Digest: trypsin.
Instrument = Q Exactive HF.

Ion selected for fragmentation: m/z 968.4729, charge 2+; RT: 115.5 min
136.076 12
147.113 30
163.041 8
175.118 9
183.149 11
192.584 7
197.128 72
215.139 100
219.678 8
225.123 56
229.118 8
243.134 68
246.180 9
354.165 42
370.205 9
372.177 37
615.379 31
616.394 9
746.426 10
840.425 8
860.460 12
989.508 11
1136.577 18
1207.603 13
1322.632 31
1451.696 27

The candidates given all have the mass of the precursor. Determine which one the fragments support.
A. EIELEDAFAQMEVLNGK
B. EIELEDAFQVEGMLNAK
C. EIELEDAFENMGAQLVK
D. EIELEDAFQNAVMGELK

The answer is C, EIELEDAFENMGAQLVK.

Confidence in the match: confident
Identified fragments:
147.113	y(1)
215.139	a(2)
225.123	b(2)-H2O
243.134	b(2)
246.180	y(2)
354.165	b(3)-H2O
370.205	int. GAQL
372.177	b(3)
615.379	y(6)
746.426	y(7)
860.460	y(8)
989.508	y(9)
1136.577	y(10)
1207.603	y(11)
1322.632	y(12)
1451.696	y(13)